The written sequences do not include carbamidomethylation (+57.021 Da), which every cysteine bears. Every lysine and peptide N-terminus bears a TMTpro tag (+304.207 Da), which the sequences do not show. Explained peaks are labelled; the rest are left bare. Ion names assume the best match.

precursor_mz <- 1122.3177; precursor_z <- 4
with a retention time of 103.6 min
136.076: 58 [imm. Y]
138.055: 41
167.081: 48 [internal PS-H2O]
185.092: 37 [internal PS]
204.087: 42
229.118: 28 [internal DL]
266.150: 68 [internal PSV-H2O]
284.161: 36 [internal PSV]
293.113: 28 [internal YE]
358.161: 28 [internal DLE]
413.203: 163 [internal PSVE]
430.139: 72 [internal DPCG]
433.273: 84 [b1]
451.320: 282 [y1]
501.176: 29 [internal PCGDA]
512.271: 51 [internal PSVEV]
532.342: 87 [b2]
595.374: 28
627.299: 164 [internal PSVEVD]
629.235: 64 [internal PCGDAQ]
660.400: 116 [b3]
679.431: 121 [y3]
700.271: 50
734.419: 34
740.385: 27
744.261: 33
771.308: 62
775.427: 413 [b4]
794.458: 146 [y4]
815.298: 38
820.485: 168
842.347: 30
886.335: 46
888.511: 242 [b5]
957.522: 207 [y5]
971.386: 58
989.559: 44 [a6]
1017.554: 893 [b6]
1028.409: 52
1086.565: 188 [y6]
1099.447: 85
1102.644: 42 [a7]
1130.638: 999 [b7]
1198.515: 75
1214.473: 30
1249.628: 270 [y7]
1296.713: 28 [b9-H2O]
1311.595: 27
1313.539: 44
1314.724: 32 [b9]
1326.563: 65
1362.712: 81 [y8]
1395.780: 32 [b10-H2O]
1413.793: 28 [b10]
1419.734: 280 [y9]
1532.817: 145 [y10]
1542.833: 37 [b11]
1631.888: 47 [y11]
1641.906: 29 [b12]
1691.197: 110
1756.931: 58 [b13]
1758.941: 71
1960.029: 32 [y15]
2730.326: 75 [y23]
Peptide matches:
1) QVQDLELPSVEVDPCGDAQAAAEGAVLGLYEYDDLK, probability 0.99
Calculated mass: 4485.2394 Da
Bond coverage: 23 of 35
Protein's organism: Rattus norvegicus

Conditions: Taxon: Rattus norvegicus. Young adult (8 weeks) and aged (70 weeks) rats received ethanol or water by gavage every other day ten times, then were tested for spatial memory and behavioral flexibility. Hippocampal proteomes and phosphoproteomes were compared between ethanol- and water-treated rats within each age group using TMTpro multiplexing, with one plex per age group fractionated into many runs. Conditions of this sample: material: hippocampus; time: young adult (8 weeks old at start); tmt mix: ethanol gavage and water gavage rats; fraction: 16. Digested with trypsin. Source instrument: Q Exactive HF.